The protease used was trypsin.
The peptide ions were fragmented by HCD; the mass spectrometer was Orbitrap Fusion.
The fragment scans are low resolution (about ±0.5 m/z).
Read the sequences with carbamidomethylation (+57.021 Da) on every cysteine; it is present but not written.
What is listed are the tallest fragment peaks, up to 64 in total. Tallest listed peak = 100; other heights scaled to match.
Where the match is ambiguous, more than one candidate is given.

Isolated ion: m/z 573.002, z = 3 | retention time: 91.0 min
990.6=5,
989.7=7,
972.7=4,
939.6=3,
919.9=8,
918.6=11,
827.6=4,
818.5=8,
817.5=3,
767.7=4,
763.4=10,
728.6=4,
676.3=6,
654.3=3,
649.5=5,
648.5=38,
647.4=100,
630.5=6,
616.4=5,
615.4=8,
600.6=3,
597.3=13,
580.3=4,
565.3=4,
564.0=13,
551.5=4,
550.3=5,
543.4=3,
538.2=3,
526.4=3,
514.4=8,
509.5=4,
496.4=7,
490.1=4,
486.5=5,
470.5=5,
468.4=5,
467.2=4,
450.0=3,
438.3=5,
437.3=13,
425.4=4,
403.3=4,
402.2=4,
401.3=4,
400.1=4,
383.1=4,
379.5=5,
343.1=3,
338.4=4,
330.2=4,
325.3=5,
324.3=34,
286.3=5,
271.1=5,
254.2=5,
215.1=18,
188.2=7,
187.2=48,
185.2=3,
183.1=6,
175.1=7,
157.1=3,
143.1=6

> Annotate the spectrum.
y(1) at 175.1, y(2) at 338.4, y(3) at 437.3, y(4) at 550.3, y(5) at 647.4, y(5)++ at 324.3, y(7) at 817.5, y(8) at 918.6, y(9) at 989.7, b(2) at 215.1, b(3) at 286.3, b(6) at 615.4, b(7) at 728.6, b(5)-H2O at 468.4, b(6)-H2O at 597.3, b(10)-H2O at 939.6, a(2) at 187.2, b(15)-H2O++ or b(15)-NH3++ at 763.4, y(3) isotope at 438.3, y(5) isotope at 648.5, y(9) isotope at 990.6

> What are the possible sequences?
* TIASLEIATGIPLVYR, 99%

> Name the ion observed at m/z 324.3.
The ion observed at m/z 324.3 is y(5)++. It represents the last 5 residues (PLVYR), charge 2+.

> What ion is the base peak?
m/z 647.4 represents y(5), namely the last 5 residues (PLVYR), charge 1+.

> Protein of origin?
2,3-bisphosphoglycerate-dependent phosphoglycerate mutase (gpmA, A9W5P5), residues 176 to 191.

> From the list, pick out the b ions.
b2, b3, b6 and b7.